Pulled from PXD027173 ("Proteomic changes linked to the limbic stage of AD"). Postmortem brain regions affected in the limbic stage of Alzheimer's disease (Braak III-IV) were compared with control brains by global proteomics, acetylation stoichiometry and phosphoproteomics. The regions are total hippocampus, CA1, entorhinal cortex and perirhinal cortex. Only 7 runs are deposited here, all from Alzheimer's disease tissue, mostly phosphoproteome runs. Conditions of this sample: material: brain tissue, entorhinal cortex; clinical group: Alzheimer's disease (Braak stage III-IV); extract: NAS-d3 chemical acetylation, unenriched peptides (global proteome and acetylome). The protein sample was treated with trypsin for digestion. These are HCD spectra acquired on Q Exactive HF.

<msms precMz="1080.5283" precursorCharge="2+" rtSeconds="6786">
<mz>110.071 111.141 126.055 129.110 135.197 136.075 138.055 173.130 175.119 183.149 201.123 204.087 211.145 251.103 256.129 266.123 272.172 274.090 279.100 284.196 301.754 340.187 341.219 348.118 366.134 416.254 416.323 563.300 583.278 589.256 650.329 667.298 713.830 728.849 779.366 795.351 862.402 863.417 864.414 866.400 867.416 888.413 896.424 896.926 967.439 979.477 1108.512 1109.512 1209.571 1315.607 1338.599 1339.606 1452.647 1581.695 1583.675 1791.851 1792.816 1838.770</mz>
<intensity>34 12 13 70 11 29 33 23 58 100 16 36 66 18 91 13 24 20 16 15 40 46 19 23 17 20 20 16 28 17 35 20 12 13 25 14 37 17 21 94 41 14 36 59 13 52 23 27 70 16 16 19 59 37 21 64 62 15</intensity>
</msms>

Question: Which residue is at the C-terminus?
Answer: Arginine, written R.

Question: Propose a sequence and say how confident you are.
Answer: SAPLPLENETEISESGMTVR
Certainty: high
Also possible: none

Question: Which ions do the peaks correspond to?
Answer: y1 175.119 | b3 256.129 | PLE internal 340.187 | y5 563.300 | y6 650.329 | y7 779.366 | y8 866.400 | y16 2+ 896.424 | y16 2+ isotope 896.926 | y9 979.477 | y10 1108.512 | y10 isotope 1109.512 | y11 1209.571 | y12 1338.599 | y12 isotope 1339.606 | y13 1452.647 | y14 1581.695 | y16 1791.851

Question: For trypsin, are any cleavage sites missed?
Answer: The peptide contains none.

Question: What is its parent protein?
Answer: Centrosomal protein of 170 kDa (CEP170, Q5SW79), residues 607 to 626.

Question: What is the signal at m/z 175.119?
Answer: m/z 175.119 = y1; the last residue (R), charge 1+.

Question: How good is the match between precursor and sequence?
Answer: The m/z calculates to 1080.5281, so the error is +0.2 ppm.